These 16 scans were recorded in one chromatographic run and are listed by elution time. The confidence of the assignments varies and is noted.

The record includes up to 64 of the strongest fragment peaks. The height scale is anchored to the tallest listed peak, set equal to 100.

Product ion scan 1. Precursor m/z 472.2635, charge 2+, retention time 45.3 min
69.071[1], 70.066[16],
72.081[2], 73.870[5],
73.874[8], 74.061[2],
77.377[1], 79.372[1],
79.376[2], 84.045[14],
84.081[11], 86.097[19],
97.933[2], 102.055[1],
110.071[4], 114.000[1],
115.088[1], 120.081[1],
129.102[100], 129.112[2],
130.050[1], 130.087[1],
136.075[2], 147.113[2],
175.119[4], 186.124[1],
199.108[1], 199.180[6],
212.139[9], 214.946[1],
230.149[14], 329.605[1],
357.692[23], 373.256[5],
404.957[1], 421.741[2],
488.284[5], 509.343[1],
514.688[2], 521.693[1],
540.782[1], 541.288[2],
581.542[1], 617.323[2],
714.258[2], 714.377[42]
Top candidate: TKPEDVVR [98%]
PTMs: none; Precursor mass error: -1.1 ppm; Explained intensity: 47%; Cleavages seen: 6 of 7; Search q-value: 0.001
Fragment assignments: 175.119 y1 +R | 373.256 y3 +VV | 488.284 y4 +D | 617.323 y5 +E | 714.377 y6 +P | 357.692 y6²⁺ | 421.741 y7²⁺ +K | 230.149 b2 +TK | 212.139 b2-H2O | 74.061 a1 | 70.066 imm P | 72.081 imm V | 84.045 imm E-H2O | 84.081 imm K-NH3 | 102.055 imm E | 129.112 imm R

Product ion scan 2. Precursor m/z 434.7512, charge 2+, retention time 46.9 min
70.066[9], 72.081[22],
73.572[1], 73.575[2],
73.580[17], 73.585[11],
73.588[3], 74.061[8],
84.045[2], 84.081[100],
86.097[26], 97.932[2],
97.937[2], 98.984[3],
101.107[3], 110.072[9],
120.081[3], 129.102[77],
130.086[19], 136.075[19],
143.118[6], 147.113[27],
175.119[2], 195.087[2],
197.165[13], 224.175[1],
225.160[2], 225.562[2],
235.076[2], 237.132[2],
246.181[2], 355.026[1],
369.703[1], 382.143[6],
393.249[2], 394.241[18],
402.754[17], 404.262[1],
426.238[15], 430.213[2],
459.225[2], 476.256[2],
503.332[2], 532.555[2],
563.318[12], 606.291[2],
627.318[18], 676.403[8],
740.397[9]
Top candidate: unknown

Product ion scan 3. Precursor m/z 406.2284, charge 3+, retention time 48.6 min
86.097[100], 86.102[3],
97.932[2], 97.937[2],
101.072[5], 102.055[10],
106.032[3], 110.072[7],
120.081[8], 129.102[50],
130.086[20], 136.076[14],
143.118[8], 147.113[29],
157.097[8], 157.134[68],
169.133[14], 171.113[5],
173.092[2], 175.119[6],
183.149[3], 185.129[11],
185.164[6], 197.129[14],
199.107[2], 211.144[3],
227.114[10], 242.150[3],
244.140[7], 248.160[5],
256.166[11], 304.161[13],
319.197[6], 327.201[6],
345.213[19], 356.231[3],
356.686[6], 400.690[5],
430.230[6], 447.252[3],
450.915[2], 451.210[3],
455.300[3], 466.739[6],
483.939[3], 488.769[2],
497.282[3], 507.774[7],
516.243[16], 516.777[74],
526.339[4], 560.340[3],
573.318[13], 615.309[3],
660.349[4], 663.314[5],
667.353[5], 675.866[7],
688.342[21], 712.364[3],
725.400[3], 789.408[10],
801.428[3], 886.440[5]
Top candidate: ALSRPPSYPTK [90%]
PTMs: none; Precursor mass error: +1.8 ppm; Explained intensity: 62%; Cleavages seen: 6 of 10; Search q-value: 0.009
Fragment assignments: 147.113 y1 +K | 248.160 y2 +T | 345.213 y3 +P | 789.408 y7 | 516.777 y9²⁺ +SR | 573.318 y10²⁺ +L | 185.129 b2 +AL | 129.102 y1-H2O | 130.086 y1-NH3 | 327.201 y3-H2O | 507.774 y9-H2O²⁺ | 157.134 a2 | 171.113 int PT-CO | 199.107 int PT | 244.140 int SR | 86.097 imm L/I | 136.076 imm Y

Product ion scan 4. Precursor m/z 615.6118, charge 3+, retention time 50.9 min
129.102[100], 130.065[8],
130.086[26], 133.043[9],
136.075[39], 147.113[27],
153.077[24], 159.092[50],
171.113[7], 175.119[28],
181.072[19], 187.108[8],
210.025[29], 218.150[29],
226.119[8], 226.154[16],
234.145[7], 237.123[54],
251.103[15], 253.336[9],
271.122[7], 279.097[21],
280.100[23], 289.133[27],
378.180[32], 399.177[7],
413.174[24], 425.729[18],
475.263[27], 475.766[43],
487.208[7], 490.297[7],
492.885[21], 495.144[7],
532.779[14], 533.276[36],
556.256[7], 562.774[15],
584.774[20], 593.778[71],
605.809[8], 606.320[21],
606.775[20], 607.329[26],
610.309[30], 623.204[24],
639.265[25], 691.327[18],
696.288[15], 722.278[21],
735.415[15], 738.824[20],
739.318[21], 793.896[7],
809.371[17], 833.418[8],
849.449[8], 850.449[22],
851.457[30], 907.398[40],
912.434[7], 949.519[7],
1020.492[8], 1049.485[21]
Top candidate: SNHYHWLSETGQEEK [90%]
PTMs: none; Precursor mass error: +0.6 ppm; Explained intensity: 26%; Cleavages seen: 5 of 14; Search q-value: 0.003
Fragment assignments: 147.113 y1 +K | 691.327 y6 | 907.398 y8 +SE | 1020.492 y9 +L | 639.265 b5 | 413.174 b6²⁺ +W | 129.102 y1-H2O | 130.086 y1-NH3 | 136.075 imm Y | 159.092 imm W

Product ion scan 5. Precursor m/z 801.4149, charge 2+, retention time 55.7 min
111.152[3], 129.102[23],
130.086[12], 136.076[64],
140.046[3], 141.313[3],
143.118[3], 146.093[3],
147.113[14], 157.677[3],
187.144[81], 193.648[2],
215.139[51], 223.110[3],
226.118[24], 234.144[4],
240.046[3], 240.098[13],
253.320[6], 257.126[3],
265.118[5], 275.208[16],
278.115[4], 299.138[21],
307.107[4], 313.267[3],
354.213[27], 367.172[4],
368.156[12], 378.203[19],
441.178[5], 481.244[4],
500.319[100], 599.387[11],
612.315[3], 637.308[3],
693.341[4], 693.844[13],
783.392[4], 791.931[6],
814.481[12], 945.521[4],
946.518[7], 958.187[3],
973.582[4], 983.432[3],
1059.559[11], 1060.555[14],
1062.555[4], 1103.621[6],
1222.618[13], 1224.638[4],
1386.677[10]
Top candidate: none found

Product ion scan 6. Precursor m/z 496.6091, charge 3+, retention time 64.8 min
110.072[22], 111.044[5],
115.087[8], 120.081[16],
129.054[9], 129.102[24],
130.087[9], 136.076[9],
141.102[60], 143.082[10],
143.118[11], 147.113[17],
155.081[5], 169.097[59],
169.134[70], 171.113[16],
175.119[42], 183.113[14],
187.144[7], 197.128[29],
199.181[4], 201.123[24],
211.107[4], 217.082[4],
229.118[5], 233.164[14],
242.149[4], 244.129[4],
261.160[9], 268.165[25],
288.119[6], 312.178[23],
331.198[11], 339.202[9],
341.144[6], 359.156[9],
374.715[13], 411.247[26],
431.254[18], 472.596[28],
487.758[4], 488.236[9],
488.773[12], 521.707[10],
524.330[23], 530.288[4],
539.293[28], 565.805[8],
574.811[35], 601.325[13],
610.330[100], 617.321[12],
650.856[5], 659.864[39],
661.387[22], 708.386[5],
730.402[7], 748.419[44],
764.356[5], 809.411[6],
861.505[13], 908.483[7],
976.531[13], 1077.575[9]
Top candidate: APVAATDISHLVHR at M+1 [90%]
PTMs: none; Explained intensity: 83%; Cleavages seen: 13 of 13
Fragment assignments: 175.119 y1 +R | 312.178 y2 +H | 411.247 y3 +V | 524.330 y4 +L | 661.387 y5 +H | 331.198 y5²⁺ | 748.419 y6 +S | 374.715 y6²⁺ | 861.505 y7 +I | 431.254 y7²⁺ | 976.531 y8 +D | 488.773 y8²⁺ | 1077.575 y9 +T | 539.293 y9²⁺ | 574.811 y10²⁺ +A | 610.330 y11²⁺ +A | 659.864 y12²⁺ +V | 708.386 y13²⁺ +P | 472.596 y13³⁺ | 169.097 b2 +AP | 268.165 b3 +V | 339.202 b4 +A | 730.402 y6-H2O | 530.288 y9-H2O²⁺ | 565.805 y10-H2O²⁺ | 601.325 y11-H2O²⁺ | 650.856 y12-H2O²⁺ | 141.102 a2 | 115.087 int AA-CO | 143.082 int AA | 143.118 int VA-CO | 169.134 int PV-CO | 171.113 int VA | 183.113 int IS-H2O | 197.128 int PV | 201.123 int IS | 217.082 int TD | 229.118 int DI | 242.149 int VAA | 244.129 int AAT | 288.119 int ATD | 359.156 int AATD | 110.072 imm H

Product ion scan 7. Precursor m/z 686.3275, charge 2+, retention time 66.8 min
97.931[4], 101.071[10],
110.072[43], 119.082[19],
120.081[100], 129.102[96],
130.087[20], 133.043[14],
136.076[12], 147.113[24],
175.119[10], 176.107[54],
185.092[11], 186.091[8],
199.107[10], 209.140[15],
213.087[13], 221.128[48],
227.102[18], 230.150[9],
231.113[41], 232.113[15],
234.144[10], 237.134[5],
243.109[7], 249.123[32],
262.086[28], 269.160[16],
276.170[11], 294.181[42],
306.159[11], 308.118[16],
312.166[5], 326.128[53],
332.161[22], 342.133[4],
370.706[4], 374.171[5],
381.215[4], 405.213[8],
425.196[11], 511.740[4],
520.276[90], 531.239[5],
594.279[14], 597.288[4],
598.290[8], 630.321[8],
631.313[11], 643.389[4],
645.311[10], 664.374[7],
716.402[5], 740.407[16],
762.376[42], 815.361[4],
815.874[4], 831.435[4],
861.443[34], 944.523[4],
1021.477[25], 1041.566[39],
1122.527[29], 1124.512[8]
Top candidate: no peptide assigned

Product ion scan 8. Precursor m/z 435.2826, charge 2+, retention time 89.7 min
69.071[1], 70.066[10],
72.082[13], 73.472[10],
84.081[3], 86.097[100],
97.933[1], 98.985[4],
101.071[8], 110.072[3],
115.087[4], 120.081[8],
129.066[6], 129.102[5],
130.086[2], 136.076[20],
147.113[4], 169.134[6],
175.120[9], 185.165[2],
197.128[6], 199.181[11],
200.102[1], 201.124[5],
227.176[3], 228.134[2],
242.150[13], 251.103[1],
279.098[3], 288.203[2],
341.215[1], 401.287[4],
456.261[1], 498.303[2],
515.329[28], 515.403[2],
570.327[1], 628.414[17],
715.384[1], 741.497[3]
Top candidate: GALINLLR [95%]
PTMs: none; Precursor mass error: +1.4 ppm; Explained intensity: 64%; Cleavages seen: 6 of 7; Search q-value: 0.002
Fragment assignments: 175.120 y1 +R | 288.203 y2 +L | 401.287 y3 +L | 515.329 y4 +N | 628.414 y5 +I | 741.497 y6 +L | 129.066 b2 +GA | 242.150 b3 +L | 498.303 y4-NH3 | 101.071 a2 | 199.181 int LI-CO | 227.176 int LI | 228.134 int IN | 86.097 imm L/I

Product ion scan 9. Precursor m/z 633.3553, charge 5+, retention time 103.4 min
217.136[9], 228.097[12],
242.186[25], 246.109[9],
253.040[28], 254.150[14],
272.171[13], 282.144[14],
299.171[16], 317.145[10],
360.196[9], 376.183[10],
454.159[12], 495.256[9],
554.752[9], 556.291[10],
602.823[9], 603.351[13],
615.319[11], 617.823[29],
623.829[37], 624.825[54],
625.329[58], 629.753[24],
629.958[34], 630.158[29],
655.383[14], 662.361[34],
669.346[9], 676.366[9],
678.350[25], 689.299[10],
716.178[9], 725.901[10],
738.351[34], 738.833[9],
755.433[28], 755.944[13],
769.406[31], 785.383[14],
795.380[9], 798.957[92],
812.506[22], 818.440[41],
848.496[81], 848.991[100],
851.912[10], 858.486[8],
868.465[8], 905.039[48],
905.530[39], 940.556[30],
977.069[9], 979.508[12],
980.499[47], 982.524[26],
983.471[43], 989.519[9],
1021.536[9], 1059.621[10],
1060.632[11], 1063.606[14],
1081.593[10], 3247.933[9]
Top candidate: QAVVDKNPSVSSAALVSSLHLLKPNFDVVK [90%]
PTMs: none; Precursor mass error: -1.5 ppm; Explained intensity: 43%; Cleavages seen: 9 of 29; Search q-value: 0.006
Fragment assignments: 818.440 y7 | 1059.621 y9 +LK | 655.383 y11²⁺ +HL | 755.433 y13²⁺ +SL | 798.957 y14²⁺ +S | 848.496 y15²⁺ +V | 905.039 y16²⁺ +L | 940.556 y17²⁺ +A | 299.171 b3 +QAV | 282.144 b3-NH3 | 495.256 b5-H2O | 1021.536 b10-NH3 | 669.346 b14-NH3²⁺ | 629.753 parent-H2O⁵⁺ | 629.958 parent-NH3⁵⁺ | 228.097 int SSA-H2O | 246.109 int SSA | 317.145 int SSAA | 630.158 parent-NH3⁵⁺ iso1 | 848.991 y15²⁺ iso1 | 1060.632 y9 iso1

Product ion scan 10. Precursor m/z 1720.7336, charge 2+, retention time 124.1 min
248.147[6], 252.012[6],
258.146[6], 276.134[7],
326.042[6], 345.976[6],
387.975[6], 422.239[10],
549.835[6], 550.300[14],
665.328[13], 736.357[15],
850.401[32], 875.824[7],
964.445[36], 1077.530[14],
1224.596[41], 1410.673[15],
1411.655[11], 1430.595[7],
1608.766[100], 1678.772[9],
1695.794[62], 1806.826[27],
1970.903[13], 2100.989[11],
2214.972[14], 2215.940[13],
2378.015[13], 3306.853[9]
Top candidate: unidentified

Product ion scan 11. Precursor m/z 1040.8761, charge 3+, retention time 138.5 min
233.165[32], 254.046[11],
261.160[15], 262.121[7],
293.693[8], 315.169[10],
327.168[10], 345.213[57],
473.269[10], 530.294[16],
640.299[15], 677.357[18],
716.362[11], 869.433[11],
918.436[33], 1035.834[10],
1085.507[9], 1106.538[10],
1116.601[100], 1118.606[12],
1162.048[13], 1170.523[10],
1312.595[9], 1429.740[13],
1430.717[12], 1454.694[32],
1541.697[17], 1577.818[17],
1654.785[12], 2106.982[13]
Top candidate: LASSLFGPITNENSLFGGAQPTQLFGQPTK [60%]
Fragment assignments: 345.213 y3 +PTK | 473.269 y4 +Q | 530.294 y5 +G | 677.357 y6 +F | 1116.601 y10 | 1429.740 y14 | 327.168 int QPT

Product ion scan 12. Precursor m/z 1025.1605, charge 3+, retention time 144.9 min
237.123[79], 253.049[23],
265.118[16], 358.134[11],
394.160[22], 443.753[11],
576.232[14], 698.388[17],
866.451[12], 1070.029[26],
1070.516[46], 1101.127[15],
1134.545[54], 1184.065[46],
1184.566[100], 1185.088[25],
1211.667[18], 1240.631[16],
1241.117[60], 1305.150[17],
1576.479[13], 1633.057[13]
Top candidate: TYEAEIVEFEDQLSEGEREFLNVQAK [90%]
PTMs: none; Precursor mass error: +1.1 ppm; Explained intensity: 59%; Cleavages seen: 7 of 25; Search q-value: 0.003
Fragment assignments: 1070.029 y18²⁺ | 1134.545 y19²⁺ +E | 1184.065 y20²⁺ +V | 1240.631 y21²⁺ +I | 1305.150 y22²⁺ +E | 265.118 b2 +TY | 394.160 b3 +E | 576.232 b5-H2O | 237.123 a2 | 1184.566 y20²⁺ iso1

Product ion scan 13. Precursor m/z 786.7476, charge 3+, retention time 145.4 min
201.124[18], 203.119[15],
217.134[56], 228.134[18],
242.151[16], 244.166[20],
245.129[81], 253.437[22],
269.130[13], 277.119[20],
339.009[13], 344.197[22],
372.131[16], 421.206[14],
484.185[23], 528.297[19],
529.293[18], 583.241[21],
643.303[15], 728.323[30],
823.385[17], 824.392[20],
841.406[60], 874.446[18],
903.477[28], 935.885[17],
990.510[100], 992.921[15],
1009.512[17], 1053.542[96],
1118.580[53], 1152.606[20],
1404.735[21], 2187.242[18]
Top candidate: none found

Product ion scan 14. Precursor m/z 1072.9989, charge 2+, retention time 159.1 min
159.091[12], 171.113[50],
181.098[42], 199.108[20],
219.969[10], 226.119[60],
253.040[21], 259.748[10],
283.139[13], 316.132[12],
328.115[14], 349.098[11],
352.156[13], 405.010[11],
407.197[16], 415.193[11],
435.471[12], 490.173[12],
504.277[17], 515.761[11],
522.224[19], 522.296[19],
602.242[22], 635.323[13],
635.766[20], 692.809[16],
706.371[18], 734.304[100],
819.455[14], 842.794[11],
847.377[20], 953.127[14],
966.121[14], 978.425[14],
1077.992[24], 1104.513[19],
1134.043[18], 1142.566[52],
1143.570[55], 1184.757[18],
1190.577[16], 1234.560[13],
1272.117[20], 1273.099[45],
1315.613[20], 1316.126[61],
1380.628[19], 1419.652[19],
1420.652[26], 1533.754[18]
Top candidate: no confident match

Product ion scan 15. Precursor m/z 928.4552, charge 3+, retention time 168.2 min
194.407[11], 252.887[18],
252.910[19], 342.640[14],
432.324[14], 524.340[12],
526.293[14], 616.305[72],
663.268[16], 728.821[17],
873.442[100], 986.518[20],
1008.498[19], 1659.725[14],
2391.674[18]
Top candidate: FFEGSPPEMYSALIEVLGSLPENTR [60%]
Fragment assignments: 616.305 y5 | 873.442 y8 +GSL | 986.518 y9 +L

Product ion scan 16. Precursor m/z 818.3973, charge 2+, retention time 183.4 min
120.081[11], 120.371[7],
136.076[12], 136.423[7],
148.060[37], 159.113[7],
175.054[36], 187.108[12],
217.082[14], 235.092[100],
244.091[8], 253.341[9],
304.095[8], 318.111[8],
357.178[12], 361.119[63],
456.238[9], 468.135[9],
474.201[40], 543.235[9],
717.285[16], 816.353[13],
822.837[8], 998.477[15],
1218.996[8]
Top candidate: unidentified

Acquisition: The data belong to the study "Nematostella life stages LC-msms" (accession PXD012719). Taxon: Nematostella vectensis. Eggs dejellied with cysteine; lysis in 8 M urea/ammonium bicarbonate, DTT/iodoacetamide, trypsin digestion, C18 StageTip desalting; nanoUHPLC 180-min gradient on 50 cm PepMap C18, Q Exactive Plus, data-dependent top-15 HCD. The peptides come from proteins digested with trypsin. Precursors were fragmented using HCD.